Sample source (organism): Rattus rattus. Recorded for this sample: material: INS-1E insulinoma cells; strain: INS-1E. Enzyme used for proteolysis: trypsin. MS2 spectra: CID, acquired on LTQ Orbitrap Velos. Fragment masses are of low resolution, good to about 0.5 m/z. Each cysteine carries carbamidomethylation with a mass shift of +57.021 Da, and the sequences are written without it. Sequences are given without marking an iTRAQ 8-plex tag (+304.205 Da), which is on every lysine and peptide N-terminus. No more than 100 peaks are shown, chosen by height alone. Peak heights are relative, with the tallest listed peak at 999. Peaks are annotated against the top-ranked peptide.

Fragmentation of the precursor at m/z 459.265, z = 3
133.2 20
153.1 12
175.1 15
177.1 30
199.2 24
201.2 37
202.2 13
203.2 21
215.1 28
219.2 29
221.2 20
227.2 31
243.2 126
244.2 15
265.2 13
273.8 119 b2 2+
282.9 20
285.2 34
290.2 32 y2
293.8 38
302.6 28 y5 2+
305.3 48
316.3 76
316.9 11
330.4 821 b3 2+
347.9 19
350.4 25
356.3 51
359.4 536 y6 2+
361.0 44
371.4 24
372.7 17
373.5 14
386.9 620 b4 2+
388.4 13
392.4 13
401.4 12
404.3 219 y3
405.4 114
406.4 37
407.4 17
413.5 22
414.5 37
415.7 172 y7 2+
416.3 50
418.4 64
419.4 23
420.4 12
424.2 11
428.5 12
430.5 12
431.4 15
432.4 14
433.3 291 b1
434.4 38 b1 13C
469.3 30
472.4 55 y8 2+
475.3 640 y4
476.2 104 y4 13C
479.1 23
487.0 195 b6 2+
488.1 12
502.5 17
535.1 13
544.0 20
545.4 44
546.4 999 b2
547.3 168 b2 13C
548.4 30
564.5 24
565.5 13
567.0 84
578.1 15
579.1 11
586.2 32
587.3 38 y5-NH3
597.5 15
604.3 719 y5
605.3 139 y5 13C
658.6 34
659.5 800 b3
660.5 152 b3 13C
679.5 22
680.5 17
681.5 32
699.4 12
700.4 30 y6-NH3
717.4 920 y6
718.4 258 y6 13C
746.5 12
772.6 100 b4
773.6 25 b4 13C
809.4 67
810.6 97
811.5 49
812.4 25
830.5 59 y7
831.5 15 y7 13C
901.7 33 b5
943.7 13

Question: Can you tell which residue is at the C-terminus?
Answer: Arginine, written R.

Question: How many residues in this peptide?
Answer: 9 residues long.

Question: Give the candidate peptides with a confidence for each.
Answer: QIIIEANDR
Conf.: 99%

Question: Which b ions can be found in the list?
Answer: b1, b2, b3, b4, b5 and b6.

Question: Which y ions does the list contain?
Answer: y2, y3, y4, y5, y6, y7 and y8.

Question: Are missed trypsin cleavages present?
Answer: The peptide contains none.

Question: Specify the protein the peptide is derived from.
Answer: Spermatogenesis-defective protein 39 homolog (Vipas39, Q5PQN6, Rattus norvegicus), residues 267 to 275; number of other genes with the same peptide: 1.